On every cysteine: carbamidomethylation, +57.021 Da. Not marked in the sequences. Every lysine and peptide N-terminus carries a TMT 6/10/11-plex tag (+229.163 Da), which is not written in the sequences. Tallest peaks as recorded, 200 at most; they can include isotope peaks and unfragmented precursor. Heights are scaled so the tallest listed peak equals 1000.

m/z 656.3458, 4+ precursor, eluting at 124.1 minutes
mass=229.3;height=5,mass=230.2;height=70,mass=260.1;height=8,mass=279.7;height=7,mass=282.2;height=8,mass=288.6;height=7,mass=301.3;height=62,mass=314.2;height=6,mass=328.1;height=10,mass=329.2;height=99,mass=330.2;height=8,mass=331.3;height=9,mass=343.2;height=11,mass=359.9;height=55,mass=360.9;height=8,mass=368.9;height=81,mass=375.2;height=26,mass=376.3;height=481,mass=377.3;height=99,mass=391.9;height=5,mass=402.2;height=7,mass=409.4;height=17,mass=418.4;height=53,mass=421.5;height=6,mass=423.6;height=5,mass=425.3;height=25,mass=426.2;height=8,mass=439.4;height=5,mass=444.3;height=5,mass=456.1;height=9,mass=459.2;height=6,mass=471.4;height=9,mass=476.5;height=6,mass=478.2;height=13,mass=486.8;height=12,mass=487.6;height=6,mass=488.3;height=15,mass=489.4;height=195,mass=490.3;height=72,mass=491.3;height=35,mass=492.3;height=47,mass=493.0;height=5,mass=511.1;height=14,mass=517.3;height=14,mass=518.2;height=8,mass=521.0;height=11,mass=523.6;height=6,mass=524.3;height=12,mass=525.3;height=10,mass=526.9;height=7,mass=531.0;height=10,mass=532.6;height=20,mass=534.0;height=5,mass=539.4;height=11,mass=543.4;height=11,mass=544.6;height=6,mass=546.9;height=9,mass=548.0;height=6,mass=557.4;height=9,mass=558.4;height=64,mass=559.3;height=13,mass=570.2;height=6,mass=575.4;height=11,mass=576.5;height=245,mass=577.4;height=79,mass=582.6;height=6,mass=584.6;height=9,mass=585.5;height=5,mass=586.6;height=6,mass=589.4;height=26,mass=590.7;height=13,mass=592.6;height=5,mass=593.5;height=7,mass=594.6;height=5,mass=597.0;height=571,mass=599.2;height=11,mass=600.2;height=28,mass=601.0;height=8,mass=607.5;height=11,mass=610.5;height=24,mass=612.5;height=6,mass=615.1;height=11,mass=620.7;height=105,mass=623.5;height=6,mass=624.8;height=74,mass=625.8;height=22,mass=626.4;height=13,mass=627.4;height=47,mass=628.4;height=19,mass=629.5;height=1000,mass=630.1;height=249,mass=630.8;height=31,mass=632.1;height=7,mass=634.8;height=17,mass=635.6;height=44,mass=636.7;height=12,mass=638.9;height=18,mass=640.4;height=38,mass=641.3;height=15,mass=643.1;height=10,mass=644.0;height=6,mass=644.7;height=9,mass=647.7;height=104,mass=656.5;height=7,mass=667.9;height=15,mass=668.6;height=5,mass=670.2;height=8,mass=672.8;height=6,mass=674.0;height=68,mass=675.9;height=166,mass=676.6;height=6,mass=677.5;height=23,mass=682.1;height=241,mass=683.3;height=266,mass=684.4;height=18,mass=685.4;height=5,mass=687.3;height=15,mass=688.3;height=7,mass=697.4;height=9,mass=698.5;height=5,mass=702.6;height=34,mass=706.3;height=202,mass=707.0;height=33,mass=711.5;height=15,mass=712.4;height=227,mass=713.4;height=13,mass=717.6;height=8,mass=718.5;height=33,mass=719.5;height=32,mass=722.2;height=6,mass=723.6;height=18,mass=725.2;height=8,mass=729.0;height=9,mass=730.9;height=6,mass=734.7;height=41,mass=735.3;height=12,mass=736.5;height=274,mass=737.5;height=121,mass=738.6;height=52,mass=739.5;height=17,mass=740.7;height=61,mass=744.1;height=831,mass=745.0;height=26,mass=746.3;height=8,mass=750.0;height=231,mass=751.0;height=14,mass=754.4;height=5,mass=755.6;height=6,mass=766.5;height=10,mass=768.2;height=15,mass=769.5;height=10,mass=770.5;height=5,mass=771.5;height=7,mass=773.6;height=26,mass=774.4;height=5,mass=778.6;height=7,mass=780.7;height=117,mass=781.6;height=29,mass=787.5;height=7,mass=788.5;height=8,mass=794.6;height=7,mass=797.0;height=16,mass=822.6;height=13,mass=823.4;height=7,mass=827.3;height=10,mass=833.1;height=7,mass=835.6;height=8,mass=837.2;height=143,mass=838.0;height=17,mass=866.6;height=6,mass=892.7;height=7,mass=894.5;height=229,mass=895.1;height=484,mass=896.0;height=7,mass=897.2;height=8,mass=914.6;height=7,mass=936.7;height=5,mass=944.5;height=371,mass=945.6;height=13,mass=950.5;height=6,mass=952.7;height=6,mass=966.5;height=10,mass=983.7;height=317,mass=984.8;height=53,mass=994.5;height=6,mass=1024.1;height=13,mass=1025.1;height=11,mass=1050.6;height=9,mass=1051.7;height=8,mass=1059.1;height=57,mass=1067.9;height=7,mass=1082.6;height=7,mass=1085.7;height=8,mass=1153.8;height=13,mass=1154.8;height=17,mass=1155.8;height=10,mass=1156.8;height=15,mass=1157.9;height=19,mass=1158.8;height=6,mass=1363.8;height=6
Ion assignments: y1 = 376.3 | y2 = 489.4 | y3 = 576.5 | y4 = 736.5 | y4++ = 368.9 | y5++ = 418.4 | y15+++ = 647.7 | b12++ = 780.7 | b13++ = 837.2 | b14++ = 894.5 | b14+++ = 597.0 | b15++ = 944.5 | b17+++ = 712.4 | b18+++ = 750.0 | y3-H2O = 558.4 | y4-H2O = 718.5 | b15+++ or y9++ = 630.1 | b4 or b16+++ = 683.3 | y1 M+1 = 377.3 | y2 M+1 = 490.3 | y3-H2O M+1 = 559.3 | y3 M+1 = 577.4 | y4 M+1 = 737.5
First choice: SHNDEHSDVLPVLDVCSLK, probability 99%
Molecular formula: C107[13C]8H186N28[15N]2O37S
Precursor error: +0.6 ppm
Taxon: Homo sapiens
Observed mass: 2621.354 Da

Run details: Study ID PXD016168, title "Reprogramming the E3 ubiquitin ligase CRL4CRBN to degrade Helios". The biological source of the sample is Homo sapiens. The sample: run type: fraction series; strain: Jurkat; material: cells; health: T-cell acute lymphoblastic leukemia cell line; time: 4 hours; tmt channels: vehicle (DMSO) x3, ALV1 1 µM, ALV2 1 µM; fraction: 16. Proteins were proteolysed with trypsin. MS2 spectra: CID, acquired on Orbitrap Fusion Lumos. Fragment masses are of low resolution, good to about 0.5 m/z.